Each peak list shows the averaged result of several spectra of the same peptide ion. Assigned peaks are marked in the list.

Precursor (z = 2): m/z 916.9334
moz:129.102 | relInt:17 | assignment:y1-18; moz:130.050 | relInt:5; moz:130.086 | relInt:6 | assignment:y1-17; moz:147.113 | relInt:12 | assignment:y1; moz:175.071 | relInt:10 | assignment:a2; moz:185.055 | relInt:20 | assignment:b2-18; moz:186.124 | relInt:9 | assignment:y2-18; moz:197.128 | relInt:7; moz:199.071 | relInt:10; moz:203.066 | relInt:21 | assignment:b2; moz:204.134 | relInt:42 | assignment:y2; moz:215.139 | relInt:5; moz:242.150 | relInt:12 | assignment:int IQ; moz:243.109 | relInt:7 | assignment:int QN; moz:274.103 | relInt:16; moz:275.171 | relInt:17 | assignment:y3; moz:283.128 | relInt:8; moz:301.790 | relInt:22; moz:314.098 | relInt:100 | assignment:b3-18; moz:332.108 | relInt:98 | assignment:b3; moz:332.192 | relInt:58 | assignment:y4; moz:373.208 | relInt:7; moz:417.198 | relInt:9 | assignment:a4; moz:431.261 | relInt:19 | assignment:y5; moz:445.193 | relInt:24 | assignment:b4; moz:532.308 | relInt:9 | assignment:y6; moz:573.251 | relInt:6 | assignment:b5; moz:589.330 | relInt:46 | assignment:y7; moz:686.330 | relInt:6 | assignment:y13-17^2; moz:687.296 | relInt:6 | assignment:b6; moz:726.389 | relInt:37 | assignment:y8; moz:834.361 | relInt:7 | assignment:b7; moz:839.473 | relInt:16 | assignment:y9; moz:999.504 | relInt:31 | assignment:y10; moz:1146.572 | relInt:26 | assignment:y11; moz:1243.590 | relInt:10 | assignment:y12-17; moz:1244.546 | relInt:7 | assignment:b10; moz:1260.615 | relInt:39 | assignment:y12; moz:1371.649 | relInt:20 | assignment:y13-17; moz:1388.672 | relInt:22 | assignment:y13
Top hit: DSEIQNFC(+57.02)LHGTVGAGK
Probability correct: 0.99
Next best: nothing close
Modified residues: carbamidomethylation on C8 | Chemical formula: C77H121N23O27S | Calculated monoisotopic mass: 1831.8523 Da | Source protein: Coupling protein TraD (traD, P09130) | Location: 182-198 | Taxon: Escherichia coli | Residues the ladder does not order: D1-S2

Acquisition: The sample material stems from Escherichia coli. MS2 fragmentation method: HCD.